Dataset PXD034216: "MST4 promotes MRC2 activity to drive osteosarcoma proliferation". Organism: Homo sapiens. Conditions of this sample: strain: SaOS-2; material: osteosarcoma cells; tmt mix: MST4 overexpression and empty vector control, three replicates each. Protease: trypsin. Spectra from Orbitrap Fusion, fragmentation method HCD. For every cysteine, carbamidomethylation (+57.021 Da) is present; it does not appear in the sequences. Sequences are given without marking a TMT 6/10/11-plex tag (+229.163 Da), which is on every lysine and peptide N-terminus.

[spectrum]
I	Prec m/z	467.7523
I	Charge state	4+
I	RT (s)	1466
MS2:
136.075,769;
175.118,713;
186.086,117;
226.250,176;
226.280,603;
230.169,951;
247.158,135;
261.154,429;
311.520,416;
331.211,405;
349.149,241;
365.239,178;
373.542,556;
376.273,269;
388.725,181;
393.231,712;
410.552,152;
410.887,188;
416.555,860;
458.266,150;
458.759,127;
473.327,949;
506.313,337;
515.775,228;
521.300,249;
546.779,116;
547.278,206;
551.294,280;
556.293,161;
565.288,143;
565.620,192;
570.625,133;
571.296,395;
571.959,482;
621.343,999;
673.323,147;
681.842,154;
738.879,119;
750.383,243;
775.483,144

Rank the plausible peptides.
- YLDEADRDKER (prob. 99%)

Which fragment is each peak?
136.075 [Y immonium], 175.118 [y_1], 230.169 [whole tag], 311.520 [y_5^3], 331.211 [y_3^2], 365.239 [a_1], 373.542 [y_7^3], 388.725 [y_4^2], 393.231 [b_1], 416.555 [y_8^3], 458.266 [y_5-NH3^2], 506.313 [b_2], 515.775 [y_6-NH3^2], 546.779 [b_7^2], 551.294 [y_7-NH3^2], 565.288 [b_10^3], 565.620 [b_10^3 iso1], 621.343 [b_3], 673.323 [y_9-NH3^2], 681.842 [y_9^2], 750.383 [b_4]